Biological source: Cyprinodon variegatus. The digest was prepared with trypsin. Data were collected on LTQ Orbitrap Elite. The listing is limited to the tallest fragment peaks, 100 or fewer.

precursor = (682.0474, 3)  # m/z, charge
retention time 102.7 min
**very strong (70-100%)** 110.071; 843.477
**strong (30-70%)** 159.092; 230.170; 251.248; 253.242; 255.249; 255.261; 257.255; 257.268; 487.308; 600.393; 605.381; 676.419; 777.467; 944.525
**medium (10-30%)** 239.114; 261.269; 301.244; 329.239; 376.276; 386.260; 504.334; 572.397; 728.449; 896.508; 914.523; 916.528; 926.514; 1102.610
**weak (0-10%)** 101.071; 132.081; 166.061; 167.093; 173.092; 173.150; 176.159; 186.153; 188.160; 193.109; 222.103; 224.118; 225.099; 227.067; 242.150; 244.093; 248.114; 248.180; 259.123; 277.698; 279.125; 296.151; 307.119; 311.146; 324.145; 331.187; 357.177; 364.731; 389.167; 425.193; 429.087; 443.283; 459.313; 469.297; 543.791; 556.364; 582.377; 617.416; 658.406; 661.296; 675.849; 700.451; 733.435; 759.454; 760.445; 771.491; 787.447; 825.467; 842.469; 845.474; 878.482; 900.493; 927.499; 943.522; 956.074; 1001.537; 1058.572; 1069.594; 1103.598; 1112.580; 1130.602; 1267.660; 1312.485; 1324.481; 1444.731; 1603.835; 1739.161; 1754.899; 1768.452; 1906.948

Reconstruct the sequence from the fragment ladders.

The precursor ion (m/z 682.0474, charge 3+) has a neutral mass of 2043.120 Da.

y series from the C-terminal end, starting value H2O + H+ (19.018):
y1 376.276: +357.258 = K(+229.16)
y2 504.334: +128.058 = Q
y3 605.381: +101.047 = T
y4 676.419: +71.038 = A
y5 777.467: +101.048 = T
y6 914.523: +137.056 = H
y ion 1444.731: +530.208 = an unread stretch
From the end of the y ladder to the whole peptide (MH+): 599.40 = an unread stretch

Series: b; read from: N-terminus; start: a proton (1.007):
b1 329.239: +328.232 = V with the terminal +229.16
b2 386.260: +57.021 = G
b3 487.308: +101.048 = T
b4 600.393: +113.085 = L/I
b5 728.449: +128.056 = Q
b6 843.477: +115.028 = D
b7 944.525: +101.048 = T
b8 1130.602: +186.077 = W
b9 1267.660: +137.058 = H

Match = (+229.16)-VGTIQDTWHTATQK(+229.16), mass (calc.) = 2043.115 Da. Caveat: nothing in these steps tells L from I.

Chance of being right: 99%
Fragment annotation:
* 101.071 = immonium Q
* 110.071 = immonium H
* 159.092 = immonium W
* 173.092 = internal-TA
* 230.170 = intact tag
* 239.114 = internal-HT
* 242.150 = internal-IQ
* 244.093 = internal-QD
* 296.151 = internal-WH-CO
* 301.244 = a1
* 324.145 = internal-WH
* 329.239 = b1
* 357.177 = internal-IQD
* 376.276 = y1
* 386.260 = b2
* 425.193 = internal-TWH
* 459.313 = a3
* 469.297 = b3-H2O
* 487.308 = b3
* 504.334 = y2
* 572.397 = a4
* 582.377 = b4-H2O
* 600.393 = b4
* 605.381 = y3
* 658.406 = y4-H2O
* 675.849 = b10-H2O++
* 676.419 = y4
* 700.451 = a5
* 728.449 = b5
* 759.454 = y5-H2O
* 760.445 = y5-NH3
* 777.467 = y5
* 825.467 = b6-H2O
* 843.477 = b6
* 896.508 = y6-H2O
* 914.523 = y6
* 916.528 = a7
* 926.514 = b7-H2O
* 927.499 = b7-NH3
* 944.525 = b7
* 1102.610 = a8
* 1130.602 = b8
* 1267.660 = b9
* 1444.731 = y10